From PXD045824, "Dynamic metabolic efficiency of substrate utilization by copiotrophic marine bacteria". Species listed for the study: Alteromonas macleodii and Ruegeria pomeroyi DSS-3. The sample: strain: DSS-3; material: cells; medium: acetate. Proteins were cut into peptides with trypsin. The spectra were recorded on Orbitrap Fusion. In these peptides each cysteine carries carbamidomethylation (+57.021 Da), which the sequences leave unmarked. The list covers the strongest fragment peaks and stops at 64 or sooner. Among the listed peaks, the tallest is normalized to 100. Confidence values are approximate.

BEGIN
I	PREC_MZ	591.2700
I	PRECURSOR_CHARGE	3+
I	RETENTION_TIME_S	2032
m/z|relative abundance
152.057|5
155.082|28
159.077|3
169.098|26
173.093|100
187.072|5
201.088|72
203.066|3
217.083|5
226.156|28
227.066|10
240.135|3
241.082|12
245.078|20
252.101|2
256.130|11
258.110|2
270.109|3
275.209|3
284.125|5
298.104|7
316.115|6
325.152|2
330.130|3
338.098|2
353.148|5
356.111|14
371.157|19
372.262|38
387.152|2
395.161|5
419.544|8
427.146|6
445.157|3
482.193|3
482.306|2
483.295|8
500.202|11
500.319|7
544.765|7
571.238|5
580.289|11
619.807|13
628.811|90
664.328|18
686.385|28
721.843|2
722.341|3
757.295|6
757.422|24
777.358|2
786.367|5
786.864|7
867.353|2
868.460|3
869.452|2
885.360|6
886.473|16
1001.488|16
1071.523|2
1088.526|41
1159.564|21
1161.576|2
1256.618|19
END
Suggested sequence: AEEDAPASDEAGEQPKK
Reliability: confident, 99%
Modified residues: none; Formula: C72H114N20O32; Monoisotopic mass: 1770.7908 Da; Precursor error: -1.5 ppm; Explained intensity: 87%; Cleavages seen: 13 of 16; Protein: DUF4167 domain-containing protein (SPO2459, Q5LQM9); Order taken from the database: A1-E2, G12-E13
Explained peaks: 173.093 a2, 628.811 y12++, 201.088 b2, 1088.526 y10, 372.262 y3, 226.156 int PK, 686.385 y6, 169.098 int AP, 757.422 y7, 1159.564 y11, 245.078 int ED, 371.157 int PASD, 1256.618 y12, 664.328 y13++, 1001.488 y9, 886.473 y8, 619.807 y12-H2O++, 500.202 int PASDE, 580.289 y11++, 256.130 int PAS, 227.066 int ED-H2O, 483.295 y4-NH3, 298.104 int EDA-H2O, 544.765 y10++, 786.864 y15++ isotope, 500.319 y4, 316.115 int EDA, 427.146 b4-H2O, 571.238 int PASDEA, 786.367 y15++, 284.125 int DAP, 187.072 int DA, 217.083 int ED-CO, 445.157 b4, 240.135 int APA, 868.460 y8-H2O, 275.209 y2, 159.077 int AS, 722.341 y14++ isotope, 203.066 int SD, 330.130 b3, 387.152 int EAGE, 258.110 int EQ, 777.358 y15-H2O++, 721.843 y14++